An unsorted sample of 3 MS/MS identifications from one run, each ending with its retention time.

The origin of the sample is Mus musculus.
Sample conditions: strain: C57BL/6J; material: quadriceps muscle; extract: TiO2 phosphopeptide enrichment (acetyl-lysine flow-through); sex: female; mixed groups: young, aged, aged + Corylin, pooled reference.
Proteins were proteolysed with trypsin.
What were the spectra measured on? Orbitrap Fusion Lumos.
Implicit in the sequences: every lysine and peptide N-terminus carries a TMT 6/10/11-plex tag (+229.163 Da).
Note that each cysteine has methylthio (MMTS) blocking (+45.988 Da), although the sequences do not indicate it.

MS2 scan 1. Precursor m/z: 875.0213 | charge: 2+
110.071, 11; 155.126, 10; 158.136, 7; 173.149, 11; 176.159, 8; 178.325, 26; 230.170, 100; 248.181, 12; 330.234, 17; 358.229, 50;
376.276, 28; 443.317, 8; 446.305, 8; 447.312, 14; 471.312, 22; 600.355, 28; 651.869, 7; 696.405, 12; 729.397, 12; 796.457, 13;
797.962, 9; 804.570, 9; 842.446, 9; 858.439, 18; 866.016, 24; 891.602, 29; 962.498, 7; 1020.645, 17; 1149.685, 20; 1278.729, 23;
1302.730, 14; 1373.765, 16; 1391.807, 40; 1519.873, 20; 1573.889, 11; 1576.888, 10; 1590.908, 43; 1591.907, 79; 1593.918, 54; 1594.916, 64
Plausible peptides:
1. QLEEESKAK - 99%
Peak labels: 376.276 (y1), 447.312 (y2), 804.570 (y3), 891.602 (y4), 446.305 (y4²⁺), 1020.645 (y5), 1149.685 (y6), 1278.729 (y7), 1391.807 (y8), 696.405 (y8²⁺), 358.229 (b1), 471.312 (b2), 600.355 (b3), 729.397 (b4), 858.439 (b5), 1302.730 (b7), 651.869 (b7²⁺), 1373.765 (b8), 330.234 (a1), 443.317 (a2), 866.016 (parent-H2O²⁺), 230.170 (whole tag)
Recorded at 29.3 min

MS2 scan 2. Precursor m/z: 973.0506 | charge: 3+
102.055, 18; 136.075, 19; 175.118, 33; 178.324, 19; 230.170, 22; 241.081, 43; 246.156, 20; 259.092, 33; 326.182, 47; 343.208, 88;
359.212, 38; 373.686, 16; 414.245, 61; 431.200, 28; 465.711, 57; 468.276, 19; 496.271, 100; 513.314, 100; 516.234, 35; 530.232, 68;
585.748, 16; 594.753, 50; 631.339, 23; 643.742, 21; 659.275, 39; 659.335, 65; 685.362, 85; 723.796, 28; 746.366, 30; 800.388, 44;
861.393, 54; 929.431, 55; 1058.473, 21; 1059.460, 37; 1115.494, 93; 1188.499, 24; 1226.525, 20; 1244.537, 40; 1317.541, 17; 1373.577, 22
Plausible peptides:
1. EHYSDS[Phospho]EEEEEEGEEDGDVAPAR - 99%
Peak labels: 175.118 (y1), 246.156 (y2), 343.208 (y3), 414.245 (y4), 513.314 (y5), 685.362 (y7), 800.388 (y8), 929.431 (y9), 1058.473 (y10), 1115.494 (y11), 1244.537 (y12), 1373.577 (y13), 359.212 (b1), 496.271 (b2), 659.335 (b3), 746.366 (b4), 373.686 (b4²⁺), 861.393 (b5), 431.200 (b5²⁺), 643.742 (b8²⁺), 326.182 (y3-NH3), 1226.525 (y12-H2O), 465.711 (b6-H3PO4²⁺), 1059.460 (b7-H3PO4), 530.232 (b7-H3PO4²⁺), 1188.499 (b8-H3PO4), 594.753 (b8-H3PO4²⁺), 1317.541 (b9-H3PO4), 659.275 (b9-H3PO4²⁺), 723.796 (b10-H3PO4²⁺), 468.276 (a2), 631.339 (a3), 241.081 (EE-H2O internal), 259.092 (EE internal), 102.055 (E immonium), 136.075 (Y immonium), 230.170 (whole tag)
Recorded at 28.4 min

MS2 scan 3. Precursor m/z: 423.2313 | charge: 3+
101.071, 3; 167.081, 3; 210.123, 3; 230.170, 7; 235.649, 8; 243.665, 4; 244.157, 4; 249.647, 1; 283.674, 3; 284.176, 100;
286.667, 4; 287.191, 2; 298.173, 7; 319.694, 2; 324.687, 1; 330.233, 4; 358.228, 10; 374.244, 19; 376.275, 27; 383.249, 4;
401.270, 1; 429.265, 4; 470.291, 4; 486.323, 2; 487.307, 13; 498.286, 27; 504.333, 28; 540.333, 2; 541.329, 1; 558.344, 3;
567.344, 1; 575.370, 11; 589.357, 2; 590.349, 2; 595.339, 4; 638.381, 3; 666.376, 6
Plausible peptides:
1. GAAS[Phospho]PAQK - 99%
Peak labels: 376.275 (y1), 504.333 (y2), 575.370 (y3), 287.191 (b1), 358.228 (b2), 429.265 (b3), 486.323 (y2-H2O), 487.307 (y2-NH3), 244.157 (y2-NH3²⁺), 558.344 (y3-NH3), 498.286 (b4-H3PO4), 595.339 (b5-H3PO4), 666.376 (b6-H3PO4), 330.233 (a2), 401.270 (a3), 101.071 (Q immonium), 230.170 (whole tag)
Recorded at 17.4 min